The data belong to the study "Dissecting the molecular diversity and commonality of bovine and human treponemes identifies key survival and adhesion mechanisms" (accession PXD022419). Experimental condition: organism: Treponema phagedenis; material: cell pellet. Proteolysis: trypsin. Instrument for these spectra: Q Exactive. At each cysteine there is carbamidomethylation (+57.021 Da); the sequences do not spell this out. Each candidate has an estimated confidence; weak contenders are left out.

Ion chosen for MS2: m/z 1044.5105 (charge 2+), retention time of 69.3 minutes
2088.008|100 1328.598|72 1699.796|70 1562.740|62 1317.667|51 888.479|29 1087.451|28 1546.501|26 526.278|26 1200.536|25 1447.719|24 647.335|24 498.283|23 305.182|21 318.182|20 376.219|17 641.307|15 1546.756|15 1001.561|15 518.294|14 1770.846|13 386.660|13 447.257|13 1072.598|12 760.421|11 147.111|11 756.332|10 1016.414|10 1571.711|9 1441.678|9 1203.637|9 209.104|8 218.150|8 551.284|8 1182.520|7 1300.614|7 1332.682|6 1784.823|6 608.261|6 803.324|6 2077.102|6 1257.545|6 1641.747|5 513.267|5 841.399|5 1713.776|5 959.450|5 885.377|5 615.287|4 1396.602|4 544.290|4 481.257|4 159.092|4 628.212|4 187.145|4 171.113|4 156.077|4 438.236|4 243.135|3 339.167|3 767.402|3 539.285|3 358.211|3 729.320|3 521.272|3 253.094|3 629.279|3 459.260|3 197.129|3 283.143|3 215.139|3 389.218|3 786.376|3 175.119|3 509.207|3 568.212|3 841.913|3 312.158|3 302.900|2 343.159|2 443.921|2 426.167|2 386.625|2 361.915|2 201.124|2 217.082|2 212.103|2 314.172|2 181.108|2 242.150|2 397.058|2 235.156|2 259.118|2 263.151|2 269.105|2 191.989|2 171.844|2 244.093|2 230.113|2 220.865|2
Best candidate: GIFAHN(+0.98)DEMALGAIEAAASAK 99%
Chemical formula: C90H142N24O31S | Error: +3.4 ppm | Backbone bonds with an ion: 19 of 20 | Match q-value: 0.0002 | Neutral mass: 2087.006 Da
Fragment matches:
y1	147.111
b2	171.113
int. AH-CO	181.108
y2-NH3	201.124
int. AH	209.104
int. AAS-H2O	212.103
int. IE-CO	215.139
y2	218.150
int. AAS	230.113
int. ALG	242.150
int. IE	243.135
int. HN(+0.98)	253.094
y3	305.182
int. AIE	314.172
b3	318.182
int. EAAA	343.159
y4-H2O	358.211
y4	376.219
b4	389.218
y5	447.257
a5	498.283
y6	518.294
b5	526.278
b12^2	629.279
b6	641.307
y7	647.335
b7	756.332
y8	760.421
y17-H2O^2	841.399
b8	885.377
y10	888.479
y19^2	959.450
y11	1001.561
b9	1016.414
y12	1072.598
b10	1087.451
b11-H2O	1182.520
b11	1200.536
y13	1203.637
b12	1257.545
b13	1328.598
y14	1332.682
b14	1441.678
y15	1447.719
y16	1562.740
b16	1641.747
y17	1699.796
y18	1770.846
p	2088.008